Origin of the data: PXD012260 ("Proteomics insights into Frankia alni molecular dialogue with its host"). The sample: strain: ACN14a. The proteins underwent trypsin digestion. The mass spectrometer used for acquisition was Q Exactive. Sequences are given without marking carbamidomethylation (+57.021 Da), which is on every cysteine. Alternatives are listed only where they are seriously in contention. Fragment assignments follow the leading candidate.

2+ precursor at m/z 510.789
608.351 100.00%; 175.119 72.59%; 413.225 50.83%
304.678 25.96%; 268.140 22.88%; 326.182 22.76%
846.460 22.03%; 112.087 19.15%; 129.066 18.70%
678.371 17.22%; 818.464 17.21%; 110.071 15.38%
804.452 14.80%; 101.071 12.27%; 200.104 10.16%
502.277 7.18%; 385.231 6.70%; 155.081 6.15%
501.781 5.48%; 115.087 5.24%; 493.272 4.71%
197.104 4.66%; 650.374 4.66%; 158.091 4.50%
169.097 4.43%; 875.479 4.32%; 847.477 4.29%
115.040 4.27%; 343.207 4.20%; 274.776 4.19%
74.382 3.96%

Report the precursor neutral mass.
The expression (m/z − 1.00728) × 2 evaluates to 1019.563 Da.

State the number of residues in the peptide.
Residues: 11.

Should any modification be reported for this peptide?
Nope.

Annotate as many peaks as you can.
175.119 (y1) | 343.207 (y3) | 608.351 (y6) | 304.678 (y6^2) | 129.066 (b2) | 200.104 (b3) | 413.225 (b5) | 678.371 (b8) | 846.460 (b10) | 158.091 (y1-17) | 326.182 (y3-17) | 804.452 (y8-17) | 875.479 (y9-17) | 101.071 (a2) | 385.231 (a5) | 650.374 (a8) | 818.464 (a10) | 501.781 (prec-18^2) | 502.277 (prec-17^2) | 169.097 (int(PA)) | 112.087 (immonium R-17)

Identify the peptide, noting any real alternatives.
GAAGRPPAPAR (99%)